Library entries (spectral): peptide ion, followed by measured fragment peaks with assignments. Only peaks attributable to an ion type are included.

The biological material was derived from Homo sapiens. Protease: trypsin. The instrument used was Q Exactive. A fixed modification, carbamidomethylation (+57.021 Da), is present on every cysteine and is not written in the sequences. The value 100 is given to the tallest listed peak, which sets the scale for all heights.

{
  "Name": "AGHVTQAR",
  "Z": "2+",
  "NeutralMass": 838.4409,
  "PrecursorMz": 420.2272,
  "peak_mz": [110.072, 574.331, 475.262, 266.125, 356.198, 209.140, 384.709, 195.088, 175.119, 237.134, 248.115, 365.194, 337.199, 374.214, 411.221, 158.093, 294.155, 173.129, 167.093, 556.322, 711.390, 347.195, 129.066, 229.129, 246.157, 201.124, 557.309, 183.113, 112.087, 101.072, 768.406, 230.115, 457.253],
  "relInt": [100, 89, 82, 61, 57, 19, 19, 16, 15, 12, 11, 7, 6, 6, 6, 5, 4, 4, 4, 4, 4, 3, 3, 3, 3, 3, 3, 3, 3, 2, 2, 2, 2],
  "annotation": ["imm. H", "y5", "y4", "b3", "y6^2", "int. HV-28", "y7^2", "int. GH", "y1", "int. HV", "b3-18", "b4", "a4", "y3", "parent-18^2", "y1-17", "int. GHV", "int. VT-28", "int. GH-28", "y5-18", "y6", "y6-18^2", "b2", "y2-17", "y2", "int. VT", "y5-17", "int. VT-18", "imm. R-17", "a2", "y7", "int. TQ", "y4-18"]
}
Estimated probability: 99%

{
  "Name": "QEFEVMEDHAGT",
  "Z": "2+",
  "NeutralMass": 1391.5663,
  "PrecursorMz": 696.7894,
  "peak_mz": [120.081, 277.118, 110.071, 760.291, 230.113, 388.149, 859.359, 240.098, 258.108, 564.226, 687.783, 1135.470, 990.385, 385.182, 517.193, 629.251, 241.081, 500.210, 988.403, 101.071, 516.208, 102.055, 249.123, 513.175, 405.176, 628.254, 599.746, 209.103, 615.276, 387.166, 253.093, 129.066, 970.392, 742.281, 611.242, 324.130, 382.134, 376.186, 841.351, 453.172, 616.263, 746.317, 489.198],
  "relInt": [100, 60, 47, 47, 36, 32, 31, 29, 29, 27, 25, 23, 22, 21, 20, 16, 16, 15, 14, 13, 13, 12, 12, 11, 10, 9, 9, 9, 9, 9, 9, 8, 7, 7, 6, 6, 6, 6, 6, 6, 5, 5, 5],
  "annotation": ["imm. F", "int. EF", "imm. H", "y7", "a2", "b3-17", "y8", "b2-18", "b2", "b9-18^2", "parent-18^2", "y10", "b8-18", "y4", "b4-17", "y6", "b2-17", "y5", "y9", "a1", "b4-18", "y1-18", "int. EF-28", "int. MEDH", "b3", "b11-18^2", "b10-18^2", "int. HA", "b5-18", "b3-18", "int. DH", "int. AG", "y9-18", "y7-18", "y6-18", "int. DHA", "int. EDH", "int. FEV", "y8-18", "int. EDHA", "b5-17", "b6-18", "int. EVME"]
}
Estimated probability: 99%